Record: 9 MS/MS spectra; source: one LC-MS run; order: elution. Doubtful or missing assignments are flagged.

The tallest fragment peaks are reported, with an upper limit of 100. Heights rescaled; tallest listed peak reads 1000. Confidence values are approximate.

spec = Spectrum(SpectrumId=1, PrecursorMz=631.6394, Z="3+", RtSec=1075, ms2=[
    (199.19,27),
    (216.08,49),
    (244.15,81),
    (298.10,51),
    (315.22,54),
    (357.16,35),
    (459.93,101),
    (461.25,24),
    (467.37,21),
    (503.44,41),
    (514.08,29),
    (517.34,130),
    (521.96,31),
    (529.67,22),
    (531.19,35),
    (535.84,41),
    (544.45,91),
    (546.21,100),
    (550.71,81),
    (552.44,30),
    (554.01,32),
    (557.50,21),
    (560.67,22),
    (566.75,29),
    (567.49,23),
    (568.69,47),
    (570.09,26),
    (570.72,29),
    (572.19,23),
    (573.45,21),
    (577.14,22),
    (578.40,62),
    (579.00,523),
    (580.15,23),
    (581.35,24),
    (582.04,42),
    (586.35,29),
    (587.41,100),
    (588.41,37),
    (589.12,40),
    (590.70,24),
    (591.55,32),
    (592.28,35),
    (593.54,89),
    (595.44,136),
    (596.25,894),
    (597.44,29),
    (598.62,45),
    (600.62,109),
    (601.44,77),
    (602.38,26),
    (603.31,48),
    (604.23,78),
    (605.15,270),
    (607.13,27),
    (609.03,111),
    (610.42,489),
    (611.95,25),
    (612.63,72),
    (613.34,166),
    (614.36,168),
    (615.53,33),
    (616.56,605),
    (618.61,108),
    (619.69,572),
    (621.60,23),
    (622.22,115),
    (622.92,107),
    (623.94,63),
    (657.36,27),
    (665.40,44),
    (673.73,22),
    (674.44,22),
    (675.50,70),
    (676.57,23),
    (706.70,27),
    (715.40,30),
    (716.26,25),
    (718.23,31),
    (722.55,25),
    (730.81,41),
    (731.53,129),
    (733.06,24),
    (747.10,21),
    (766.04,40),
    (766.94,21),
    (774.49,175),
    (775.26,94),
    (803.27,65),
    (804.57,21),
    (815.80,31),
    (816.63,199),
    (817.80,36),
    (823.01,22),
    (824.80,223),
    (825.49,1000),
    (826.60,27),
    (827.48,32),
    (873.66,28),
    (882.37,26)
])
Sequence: no confident match
Neutral mass: 1891.896 Da

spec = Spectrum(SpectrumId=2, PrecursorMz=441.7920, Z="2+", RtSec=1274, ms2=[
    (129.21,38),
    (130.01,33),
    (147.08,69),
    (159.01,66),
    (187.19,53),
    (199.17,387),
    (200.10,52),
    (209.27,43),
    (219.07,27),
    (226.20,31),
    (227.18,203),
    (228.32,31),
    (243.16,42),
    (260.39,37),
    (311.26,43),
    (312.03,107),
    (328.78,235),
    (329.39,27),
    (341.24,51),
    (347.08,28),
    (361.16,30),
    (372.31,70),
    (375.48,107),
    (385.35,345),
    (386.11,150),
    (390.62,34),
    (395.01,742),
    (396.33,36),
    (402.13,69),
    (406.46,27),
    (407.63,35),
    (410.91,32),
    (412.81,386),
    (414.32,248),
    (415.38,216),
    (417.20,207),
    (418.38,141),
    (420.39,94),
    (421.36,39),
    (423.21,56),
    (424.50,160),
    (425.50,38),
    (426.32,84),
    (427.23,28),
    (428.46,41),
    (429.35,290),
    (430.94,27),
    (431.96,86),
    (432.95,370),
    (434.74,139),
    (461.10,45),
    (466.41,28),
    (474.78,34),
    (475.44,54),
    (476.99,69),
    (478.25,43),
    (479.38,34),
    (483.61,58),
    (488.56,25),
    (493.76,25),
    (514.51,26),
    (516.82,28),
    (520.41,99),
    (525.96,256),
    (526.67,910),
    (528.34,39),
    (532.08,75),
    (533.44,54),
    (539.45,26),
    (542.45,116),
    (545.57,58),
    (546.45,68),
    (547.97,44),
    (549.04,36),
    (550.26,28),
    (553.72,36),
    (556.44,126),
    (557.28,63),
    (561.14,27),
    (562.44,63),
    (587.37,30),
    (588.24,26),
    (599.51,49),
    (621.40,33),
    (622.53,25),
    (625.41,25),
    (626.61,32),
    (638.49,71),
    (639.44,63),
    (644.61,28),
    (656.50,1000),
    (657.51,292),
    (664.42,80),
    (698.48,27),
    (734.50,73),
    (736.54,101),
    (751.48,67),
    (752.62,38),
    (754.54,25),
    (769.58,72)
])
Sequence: ILNKPGLK 0.85; or another sequence or form 0.15
PTMs: none | Precursor mass error: -0.4 ppm | Cleavages seen: 5 of 7 | Neutral mass: 881.569 Da | Order taken from the database: P5-L7
Peak identities: 147.08 -> y1, 414.32 -> y4, 542.45 -> y5, 656.50 -> y6, 328.78 -> y6^2, 769.58 -> y7, 385.35 -> y7^2, 227.18 -> b2, 341.24 -> b3, 736.54 -> b7, 209.27 -> b2-H2O, 199.17 -> a2, 432.95 -> prec-H2O^2, 657.51 -> y6 13C

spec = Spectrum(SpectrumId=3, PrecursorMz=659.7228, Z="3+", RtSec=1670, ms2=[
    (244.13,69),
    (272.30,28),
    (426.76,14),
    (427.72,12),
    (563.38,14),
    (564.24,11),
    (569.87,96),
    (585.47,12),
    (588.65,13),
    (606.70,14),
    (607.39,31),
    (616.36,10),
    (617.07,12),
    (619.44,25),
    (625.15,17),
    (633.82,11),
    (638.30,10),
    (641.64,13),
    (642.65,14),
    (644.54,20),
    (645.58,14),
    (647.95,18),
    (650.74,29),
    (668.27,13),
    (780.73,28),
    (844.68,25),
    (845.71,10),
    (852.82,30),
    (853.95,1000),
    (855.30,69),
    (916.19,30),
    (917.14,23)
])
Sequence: [Carbamidomethyl]-TIPITREEKPAVAAAPKK 0.35; or another sequence or form 0.65
Neutral mass: 1976.147 Da
Peak identities: 853.95 -> y16^2, 607.39 -> y17^3, 272.30 -> b2, 916.19 -> b17^2, 844.68 -> y16-H2O^2, 244.13 -> a2

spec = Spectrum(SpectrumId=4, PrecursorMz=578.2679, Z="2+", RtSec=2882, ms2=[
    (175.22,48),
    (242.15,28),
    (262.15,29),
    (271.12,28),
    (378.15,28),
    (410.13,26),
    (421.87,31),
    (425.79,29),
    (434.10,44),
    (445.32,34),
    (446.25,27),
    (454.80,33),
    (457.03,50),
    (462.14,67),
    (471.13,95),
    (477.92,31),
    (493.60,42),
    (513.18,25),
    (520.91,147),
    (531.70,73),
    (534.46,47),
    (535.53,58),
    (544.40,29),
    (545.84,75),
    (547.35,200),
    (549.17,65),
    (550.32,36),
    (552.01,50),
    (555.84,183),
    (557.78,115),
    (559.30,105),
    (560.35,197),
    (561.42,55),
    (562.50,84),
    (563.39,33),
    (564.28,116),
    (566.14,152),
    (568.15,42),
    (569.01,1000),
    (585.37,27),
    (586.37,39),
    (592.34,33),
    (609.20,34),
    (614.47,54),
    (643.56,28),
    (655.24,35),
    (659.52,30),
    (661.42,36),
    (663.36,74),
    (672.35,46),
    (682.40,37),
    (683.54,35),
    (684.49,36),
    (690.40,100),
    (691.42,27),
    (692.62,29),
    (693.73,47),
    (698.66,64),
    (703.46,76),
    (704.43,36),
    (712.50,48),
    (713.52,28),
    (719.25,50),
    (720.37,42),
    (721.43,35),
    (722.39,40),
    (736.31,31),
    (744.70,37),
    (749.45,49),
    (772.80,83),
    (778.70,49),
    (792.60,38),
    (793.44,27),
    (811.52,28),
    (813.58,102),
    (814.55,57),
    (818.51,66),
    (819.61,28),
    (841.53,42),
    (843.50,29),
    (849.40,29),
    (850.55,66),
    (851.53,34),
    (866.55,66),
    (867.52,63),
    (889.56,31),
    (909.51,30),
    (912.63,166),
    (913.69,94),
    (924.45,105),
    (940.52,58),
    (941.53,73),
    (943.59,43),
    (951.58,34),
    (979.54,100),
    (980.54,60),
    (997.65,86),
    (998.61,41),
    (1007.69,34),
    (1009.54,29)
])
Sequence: no peptide assigned
Neutral mass: 1154.521 Da

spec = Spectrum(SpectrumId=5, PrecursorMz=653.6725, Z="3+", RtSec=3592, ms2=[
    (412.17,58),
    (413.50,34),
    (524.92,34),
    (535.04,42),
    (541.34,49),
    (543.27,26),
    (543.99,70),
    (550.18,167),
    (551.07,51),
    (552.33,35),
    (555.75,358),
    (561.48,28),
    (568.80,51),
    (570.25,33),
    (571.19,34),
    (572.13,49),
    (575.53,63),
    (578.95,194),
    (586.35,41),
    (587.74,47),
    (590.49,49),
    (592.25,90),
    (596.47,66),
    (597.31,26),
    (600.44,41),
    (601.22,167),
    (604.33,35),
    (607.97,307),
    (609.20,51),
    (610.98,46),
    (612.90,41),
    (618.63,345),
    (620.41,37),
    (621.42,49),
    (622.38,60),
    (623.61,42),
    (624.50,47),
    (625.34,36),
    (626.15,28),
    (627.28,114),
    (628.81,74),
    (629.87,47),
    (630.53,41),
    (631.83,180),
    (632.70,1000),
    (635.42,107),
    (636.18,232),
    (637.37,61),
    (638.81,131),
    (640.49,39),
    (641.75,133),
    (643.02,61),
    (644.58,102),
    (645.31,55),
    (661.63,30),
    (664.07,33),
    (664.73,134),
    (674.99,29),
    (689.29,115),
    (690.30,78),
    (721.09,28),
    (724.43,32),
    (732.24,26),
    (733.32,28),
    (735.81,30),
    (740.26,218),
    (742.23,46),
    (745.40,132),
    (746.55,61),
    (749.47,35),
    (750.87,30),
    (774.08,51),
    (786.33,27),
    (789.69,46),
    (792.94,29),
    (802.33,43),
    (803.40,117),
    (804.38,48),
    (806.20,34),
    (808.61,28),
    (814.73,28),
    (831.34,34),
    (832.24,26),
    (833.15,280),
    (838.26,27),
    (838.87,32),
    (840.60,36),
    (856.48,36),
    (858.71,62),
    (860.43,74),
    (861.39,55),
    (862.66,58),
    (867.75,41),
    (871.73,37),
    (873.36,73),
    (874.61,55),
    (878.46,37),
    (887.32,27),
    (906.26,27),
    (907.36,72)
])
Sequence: no confident match
Neutral mass: 1957.996 Da

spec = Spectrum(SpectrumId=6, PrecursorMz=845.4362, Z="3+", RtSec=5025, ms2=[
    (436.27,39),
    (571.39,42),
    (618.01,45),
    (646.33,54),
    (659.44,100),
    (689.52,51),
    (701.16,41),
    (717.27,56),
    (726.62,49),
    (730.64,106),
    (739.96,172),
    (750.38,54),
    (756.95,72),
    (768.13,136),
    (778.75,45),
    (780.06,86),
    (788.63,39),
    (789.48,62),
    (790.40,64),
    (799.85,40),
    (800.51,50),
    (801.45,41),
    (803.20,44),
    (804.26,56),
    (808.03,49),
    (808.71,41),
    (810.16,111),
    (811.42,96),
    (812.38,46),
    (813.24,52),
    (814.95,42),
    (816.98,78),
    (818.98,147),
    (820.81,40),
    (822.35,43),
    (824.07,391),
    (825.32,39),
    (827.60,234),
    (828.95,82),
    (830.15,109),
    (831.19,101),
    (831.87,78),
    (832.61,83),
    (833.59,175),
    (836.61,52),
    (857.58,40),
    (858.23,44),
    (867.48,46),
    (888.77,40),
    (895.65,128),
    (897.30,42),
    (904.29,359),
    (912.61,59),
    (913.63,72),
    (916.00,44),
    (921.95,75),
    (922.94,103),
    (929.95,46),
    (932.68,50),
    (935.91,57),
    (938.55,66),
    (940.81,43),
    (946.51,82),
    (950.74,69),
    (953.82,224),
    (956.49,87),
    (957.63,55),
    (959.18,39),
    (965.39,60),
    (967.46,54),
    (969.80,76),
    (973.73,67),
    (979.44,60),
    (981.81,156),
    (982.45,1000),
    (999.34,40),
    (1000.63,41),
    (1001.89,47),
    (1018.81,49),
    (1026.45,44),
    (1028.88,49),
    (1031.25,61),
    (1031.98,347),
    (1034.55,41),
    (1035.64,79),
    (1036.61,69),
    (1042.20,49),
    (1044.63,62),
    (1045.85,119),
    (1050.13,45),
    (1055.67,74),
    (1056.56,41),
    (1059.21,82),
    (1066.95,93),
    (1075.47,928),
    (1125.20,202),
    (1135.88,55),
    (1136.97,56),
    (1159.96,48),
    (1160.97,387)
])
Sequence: LTAVSVGVQ[Deamidated]GSGWGWLGFNKEQGR 0.55; or LTAVSVGVQGSGWGWLGFN[Deamidated]KEQGR 0.20; or LTAVSVGVQGSGWGWLGFNKEQ[Deamidated]GR 0.15
Positional isomers that this scan does not fully resolve.
Protein's organism: Mus musculus | Neutral mass: 2533.287 Da
Peak identities (top candidate): 768.13 -> y13^2, 811.42 -> y14^2, 904.29 -> y16^2, 953.82 -> y17^2, 982.45 -> y18^2, 1031.98 -> y19^2, 1075.47 -> y20^2, 1125.20 -> y21^2, 1160.97 -> y22^2, 571.39 -> b6, 913.63 -> b10, 1000.63 -> b11, 828.95 -> b17^2, 895.65 -> y16-H2O^2 or b10-H2O

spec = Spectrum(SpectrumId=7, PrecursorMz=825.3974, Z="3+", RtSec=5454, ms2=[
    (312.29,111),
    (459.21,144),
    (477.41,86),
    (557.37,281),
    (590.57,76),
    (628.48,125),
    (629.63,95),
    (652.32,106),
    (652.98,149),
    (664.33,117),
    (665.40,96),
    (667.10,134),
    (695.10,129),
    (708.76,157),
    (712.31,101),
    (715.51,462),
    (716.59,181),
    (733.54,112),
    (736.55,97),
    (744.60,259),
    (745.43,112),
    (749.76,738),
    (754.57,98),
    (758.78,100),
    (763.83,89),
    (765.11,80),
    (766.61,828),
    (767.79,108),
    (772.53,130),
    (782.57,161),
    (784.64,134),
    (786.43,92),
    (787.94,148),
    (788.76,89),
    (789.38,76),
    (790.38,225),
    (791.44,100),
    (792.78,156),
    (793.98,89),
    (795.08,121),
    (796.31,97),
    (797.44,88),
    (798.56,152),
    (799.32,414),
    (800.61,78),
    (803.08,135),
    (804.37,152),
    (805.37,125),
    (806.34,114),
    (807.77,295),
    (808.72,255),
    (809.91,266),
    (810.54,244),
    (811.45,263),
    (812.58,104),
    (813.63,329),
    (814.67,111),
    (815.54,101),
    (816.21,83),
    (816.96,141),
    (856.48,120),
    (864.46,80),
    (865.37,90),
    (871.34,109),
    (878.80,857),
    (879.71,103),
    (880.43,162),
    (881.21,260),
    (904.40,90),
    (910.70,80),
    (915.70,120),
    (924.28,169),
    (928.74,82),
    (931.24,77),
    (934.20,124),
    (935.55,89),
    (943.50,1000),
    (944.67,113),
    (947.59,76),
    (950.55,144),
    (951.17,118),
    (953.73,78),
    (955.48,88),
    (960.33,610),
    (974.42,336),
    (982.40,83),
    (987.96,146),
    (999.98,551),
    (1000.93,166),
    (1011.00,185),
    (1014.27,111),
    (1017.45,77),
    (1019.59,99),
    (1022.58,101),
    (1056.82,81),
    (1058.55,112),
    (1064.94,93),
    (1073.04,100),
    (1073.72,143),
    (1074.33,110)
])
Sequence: not identified
Neutral mass: 2473.170 Da

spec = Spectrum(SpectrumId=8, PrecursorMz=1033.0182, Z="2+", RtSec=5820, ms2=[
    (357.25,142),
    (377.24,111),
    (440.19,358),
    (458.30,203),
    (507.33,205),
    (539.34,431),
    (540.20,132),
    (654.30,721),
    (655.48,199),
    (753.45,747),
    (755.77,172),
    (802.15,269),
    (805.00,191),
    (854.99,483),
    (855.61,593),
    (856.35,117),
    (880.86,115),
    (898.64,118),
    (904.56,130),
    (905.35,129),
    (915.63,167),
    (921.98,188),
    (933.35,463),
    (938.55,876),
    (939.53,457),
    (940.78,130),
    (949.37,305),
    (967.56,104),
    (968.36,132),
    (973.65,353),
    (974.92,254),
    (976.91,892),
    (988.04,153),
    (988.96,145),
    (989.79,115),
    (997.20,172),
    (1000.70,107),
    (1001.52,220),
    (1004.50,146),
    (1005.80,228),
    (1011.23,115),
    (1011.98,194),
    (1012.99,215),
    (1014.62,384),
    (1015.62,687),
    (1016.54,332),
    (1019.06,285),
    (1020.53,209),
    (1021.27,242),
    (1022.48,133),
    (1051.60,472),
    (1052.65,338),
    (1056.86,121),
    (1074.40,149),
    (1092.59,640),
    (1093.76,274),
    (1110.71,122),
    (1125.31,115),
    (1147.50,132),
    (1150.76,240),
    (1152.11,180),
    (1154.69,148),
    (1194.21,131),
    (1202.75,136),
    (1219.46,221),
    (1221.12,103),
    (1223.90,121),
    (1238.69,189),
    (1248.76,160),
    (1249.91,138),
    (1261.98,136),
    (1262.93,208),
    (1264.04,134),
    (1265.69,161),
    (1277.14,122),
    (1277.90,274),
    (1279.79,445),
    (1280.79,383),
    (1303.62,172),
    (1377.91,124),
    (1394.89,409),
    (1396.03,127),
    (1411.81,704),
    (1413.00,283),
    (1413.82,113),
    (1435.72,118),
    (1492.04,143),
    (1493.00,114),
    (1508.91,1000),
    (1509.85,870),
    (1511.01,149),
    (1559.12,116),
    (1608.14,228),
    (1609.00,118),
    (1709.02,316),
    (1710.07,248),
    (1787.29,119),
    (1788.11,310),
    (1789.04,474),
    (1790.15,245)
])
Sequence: unassigned
Neutral mass: 2064.022 Da

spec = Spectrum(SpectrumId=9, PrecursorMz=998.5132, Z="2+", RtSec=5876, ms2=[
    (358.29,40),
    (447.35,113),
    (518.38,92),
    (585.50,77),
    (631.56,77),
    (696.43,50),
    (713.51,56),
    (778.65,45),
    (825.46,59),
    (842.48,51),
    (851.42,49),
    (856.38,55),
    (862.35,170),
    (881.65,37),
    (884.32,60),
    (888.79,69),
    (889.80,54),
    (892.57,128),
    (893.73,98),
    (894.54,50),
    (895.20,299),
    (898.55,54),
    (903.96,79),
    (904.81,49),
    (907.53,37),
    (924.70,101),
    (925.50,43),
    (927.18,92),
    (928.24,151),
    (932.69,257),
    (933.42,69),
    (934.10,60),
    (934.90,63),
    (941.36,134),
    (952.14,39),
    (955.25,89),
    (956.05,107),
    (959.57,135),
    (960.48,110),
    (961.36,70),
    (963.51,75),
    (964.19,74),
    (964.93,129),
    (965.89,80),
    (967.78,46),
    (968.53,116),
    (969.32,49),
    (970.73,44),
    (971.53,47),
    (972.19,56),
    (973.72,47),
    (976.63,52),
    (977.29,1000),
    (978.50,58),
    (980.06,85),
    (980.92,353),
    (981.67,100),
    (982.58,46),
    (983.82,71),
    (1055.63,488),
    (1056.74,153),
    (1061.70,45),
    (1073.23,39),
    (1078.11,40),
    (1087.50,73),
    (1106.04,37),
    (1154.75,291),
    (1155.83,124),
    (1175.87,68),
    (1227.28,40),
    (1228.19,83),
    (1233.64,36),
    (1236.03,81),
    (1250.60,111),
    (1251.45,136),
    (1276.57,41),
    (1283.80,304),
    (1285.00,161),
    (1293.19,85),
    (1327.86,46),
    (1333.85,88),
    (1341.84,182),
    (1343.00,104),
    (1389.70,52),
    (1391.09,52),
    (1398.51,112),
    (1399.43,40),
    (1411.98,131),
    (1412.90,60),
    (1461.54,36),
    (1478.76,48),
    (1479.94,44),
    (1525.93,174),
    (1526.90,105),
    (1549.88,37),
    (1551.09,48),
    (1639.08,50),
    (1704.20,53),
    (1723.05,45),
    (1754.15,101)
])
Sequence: [Carbamyl]-AKDINQEVYNFLATAGAK 0.80; or AK[Carbamyl]DINQEVYNFLATAGAK 0.10
Positional isomers that this scan does not fully resolve.
Protein's organism: Mus musculus | Neutral mass: 1995.012 Da
Peak identities (top candidate): 447.35 -> y5, 518.38 -> y6, 631.56 -> y7, 778.65 -> y8, 892.57 -> y9, 1055.63 -> y10, 1154.75 -> y11, 1283.80 -> y12, 1411.98 -> y13, 1525.93 -> y14, 1639.08 -> y15, 1754.15 -> y16, 358.29 -> b3, 585.50 -> b5, 713.51 -> b6, 842.48 -> b7, 1478.76 -> b12, 1549.88 -> b13, 932.69 -> y17-H2O^2, 696.43 -> b6-NH3, 825.46 -> b7-NH3, 1087.50 -> b9-NH3, 1056.74 -> y10 13C, 1155.83 -> y11 13C, 1412.90 -> y13 13C, 1479.94 -> b12 13C, 1526.90 -> y14 13C

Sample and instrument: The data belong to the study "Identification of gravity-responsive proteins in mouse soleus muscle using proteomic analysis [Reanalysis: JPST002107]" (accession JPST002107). Sample species: Mus musculus. The proteins underwent trypsin digestion. MS instrument: LTQ Orbitrap Elite | fragmentation: CID. Fragment masses are of low resolution, good to about 0.5 m/z.